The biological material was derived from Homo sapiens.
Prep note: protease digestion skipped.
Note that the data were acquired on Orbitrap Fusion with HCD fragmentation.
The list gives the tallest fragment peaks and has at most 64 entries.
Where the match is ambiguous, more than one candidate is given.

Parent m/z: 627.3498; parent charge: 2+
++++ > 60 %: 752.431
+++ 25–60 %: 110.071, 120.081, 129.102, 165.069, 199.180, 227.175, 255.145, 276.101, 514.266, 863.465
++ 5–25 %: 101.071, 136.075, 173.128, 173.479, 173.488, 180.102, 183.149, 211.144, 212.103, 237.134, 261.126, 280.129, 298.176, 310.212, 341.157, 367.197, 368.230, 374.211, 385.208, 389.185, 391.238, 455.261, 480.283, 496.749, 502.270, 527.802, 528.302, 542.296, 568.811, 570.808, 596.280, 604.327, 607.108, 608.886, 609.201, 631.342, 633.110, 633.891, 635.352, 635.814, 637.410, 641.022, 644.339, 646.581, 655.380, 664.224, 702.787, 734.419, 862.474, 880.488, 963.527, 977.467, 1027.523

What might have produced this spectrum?
LLM[Oxidation]QPLSSIHV - 0.99

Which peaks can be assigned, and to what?
101.07 [Imm-Q] | 110.07 [Imm-H] | 183.15 [int PL-28] | 199.18 [a2] | 211.14 [int PL] | 227.18 [b2] | 237.13 [y2-18] | 255.15 [y2] | 261.13 [int LM[Oxidation]] | 276.10 [int M[Oxidation]Q] | 298.18 [int PLS] | 310.21 [b3-64] | 368.23 [y3] | 374.21 [b3] | 385.21 [int PLSS] | 389.19 [int LM[Oxidation]Q] | 455.26 [y4] | 502.27 [b4] | 514.27 [y9^2] | 542.30 [y5] | 568.81 [b10^2] | 570.81 [y10^2] | 635.35 [int PLSSIH] | 655.38 [y6] | 734.42 [y7-18] | 752.43 [y7] | 862.47 [y8-18] | 863.47 [y8-17] | 880.49 [y8] | 963.53 [y9-64] | 1027.52 [y9]

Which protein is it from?
Telomere-associated protein RIF1 (RIF1, Q5UIP0), residues 319 to 329.